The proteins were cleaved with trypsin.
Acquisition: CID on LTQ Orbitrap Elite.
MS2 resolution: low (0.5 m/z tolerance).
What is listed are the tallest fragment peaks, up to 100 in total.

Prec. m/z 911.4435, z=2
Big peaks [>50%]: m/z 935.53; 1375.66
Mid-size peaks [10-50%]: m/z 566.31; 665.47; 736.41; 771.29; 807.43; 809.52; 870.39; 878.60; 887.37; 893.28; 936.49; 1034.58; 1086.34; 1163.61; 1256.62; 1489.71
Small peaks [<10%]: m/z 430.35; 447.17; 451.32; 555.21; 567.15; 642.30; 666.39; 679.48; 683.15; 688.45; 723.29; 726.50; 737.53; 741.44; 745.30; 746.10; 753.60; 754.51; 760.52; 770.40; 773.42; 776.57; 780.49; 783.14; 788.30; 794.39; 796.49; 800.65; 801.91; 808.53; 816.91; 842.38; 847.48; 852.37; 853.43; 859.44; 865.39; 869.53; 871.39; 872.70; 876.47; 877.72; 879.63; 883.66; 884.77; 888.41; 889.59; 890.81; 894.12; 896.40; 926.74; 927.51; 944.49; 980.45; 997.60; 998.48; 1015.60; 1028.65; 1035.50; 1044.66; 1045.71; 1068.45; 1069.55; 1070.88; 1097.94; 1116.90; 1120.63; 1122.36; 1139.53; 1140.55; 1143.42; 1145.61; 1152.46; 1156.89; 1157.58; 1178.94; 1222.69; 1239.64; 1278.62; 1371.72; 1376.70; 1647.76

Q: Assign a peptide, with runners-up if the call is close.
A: GFQNPDEVGAAAVDYLR
Confidence in the match: 99%
Also possible: n/a

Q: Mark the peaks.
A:
935.53 y9
1375.66 y13
887.37 b8
1034.58 y10
736.41 y6
807.43 y7
566.31 y4
1489.71 y14
870.39 b8-NH3
878.60 y8
665.47 y5
809.52 y15^2+
1256.62 b13
936.49 y9 iso1
1163.61 y11
771.29 b7-NH3
745.30 y14^2+
800.65 y15-H2O^2+
447.17 b4
788.30 b7
1015.60 b10
1376.70 y13 iso1
451.32 y3
879.63 y8 iso1
1068.45 b11-H2O
1157.58 b12
1278.62 y12
1371.72 b14
888.41 b8 iso1
1647.76 b16
944.49 b9
808.53 y7 iso1
1035.50 y10 iso1
770.40 b7-H2O
859.44 a8
1239.64 b13-NH3
666.39 y5 iso1
998.48 b10-NH3
871.39 b8-NH3 iso1
1140.55 b12-NH3
737.53 y6 iso1
1139.53 b12-H2O
1145.61 y11-H2O
642.30 b6-NH3
567.15 y4 iso1

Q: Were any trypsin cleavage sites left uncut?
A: Count: 0.